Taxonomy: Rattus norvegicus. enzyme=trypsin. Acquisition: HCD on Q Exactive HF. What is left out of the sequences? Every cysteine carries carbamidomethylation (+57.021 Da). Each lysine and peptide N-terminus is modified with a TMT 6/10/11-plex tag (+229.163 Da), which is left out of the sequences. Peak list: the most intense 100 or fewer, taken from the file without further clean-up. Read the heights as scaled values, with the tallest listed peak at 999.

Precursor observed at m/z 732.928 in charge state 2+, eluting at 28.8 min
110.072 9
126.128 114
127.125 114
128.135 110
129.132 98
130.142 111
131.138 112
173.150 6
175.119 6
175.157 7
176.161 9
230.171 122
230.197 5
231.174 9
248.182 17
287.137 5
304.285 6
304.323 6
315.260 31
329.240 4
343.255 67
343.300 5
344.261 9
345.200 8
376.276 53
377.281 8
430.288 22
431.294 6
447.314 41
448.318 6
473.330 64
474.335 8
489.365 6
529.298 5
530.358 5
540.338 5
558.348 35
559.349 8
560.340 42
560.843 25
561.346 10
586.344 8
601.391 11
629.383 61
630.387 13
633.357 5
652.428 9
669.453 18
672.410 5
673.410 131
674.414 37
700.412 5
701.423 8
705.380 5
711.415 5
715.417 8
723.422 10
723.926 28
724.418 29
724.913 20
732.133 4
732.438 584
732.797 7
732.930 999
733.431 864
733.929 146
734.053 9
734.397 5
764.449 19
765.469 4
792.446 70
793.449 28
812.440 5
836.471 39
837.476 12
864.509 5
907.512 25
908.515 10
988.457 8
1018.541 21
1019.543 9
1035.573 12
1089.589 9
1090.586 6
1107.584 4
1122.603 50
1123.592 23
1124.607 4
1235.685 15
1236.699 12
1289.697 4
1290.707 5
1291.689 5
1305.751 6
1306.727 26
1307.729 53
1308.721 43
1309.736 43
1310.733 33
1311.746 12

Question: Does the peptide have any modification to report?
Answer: Negative.

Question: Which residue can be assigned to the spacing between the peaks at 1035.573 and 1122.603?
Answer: Gap of 87.030 observed, consistent with residue mass 87.032 for serine (S).

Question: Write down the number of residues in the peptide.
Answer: Number of residues: 9.

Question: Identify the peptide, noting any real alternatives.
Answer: ISQAYPEAK
Est. probability: 99%

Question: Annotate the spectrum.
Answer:
| m/z | ion |
|---|---|
| 376.276 | y1 |
| 447.314 | y2 |
| 673.410 | y4 |
| 836.471 | y5 |
| 907.512 | y6 |
| 1035.573 | y7 |
| 1122.603 | y8 |
| 343.255 | b1 |
| 430.288 | b2 |
| 558.348 | b3 |
| 629.383 | b4 |
| 792.446 | b5 |
| 1018.541 | b7 |
| 1089.589 | b8 |
| 540.338 | b3-H2O |
| 315.260 | a1 |
| 601.391 | a4 |
| 764.449 | a5 |
| 723.926 | p-H2O++ |
| 724.418 | p-NH3++ |
| 732.930 | p++ |
| 287.137 | int. SQA |
| 230.171 | whole tag |
| 126.128 | tag reporter |
| 127.125 | tag reporter |
| 128.135 | tag reporter |
| 129.132 | tag reporter |
| 130.142 | tag reporter |
| 131.138 | tag reporter |
| 231.174 | whole tag 13C |
| 344.261 | b1 13C |
| 377.281 | y1 13C |
| 431.294 | b2 13C |
| 448.318 | y2 13C |
| 559.349 | b3 13C |
| 630.387 | b4 13C |
| 674.414 | y4 13C |
| 724.913 | p-NH3++ 13C |
| 733.431 | p++ 13C |
| 733.929 | p++ 13C2 |
| 793.449 | b5 13C |
| 837.476 | y5 13C |
| 908.515 | y6 13C |
| 1019.543 | b7 13C |
| 1090.586 | b8 13C |

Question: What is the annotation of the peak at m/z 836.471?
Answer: Ion: y5. m/z: 836.471. Corresponds to the last 5 residues (YPEAK), charge 1+.

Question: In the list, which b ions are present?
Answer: b1, b2, b3, b4, b5, b7 and b8.

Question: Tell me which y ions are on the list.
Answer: y1, y2, y4, y5, y6, y7 and y8.

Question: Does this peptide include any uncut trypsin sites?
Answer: Zero.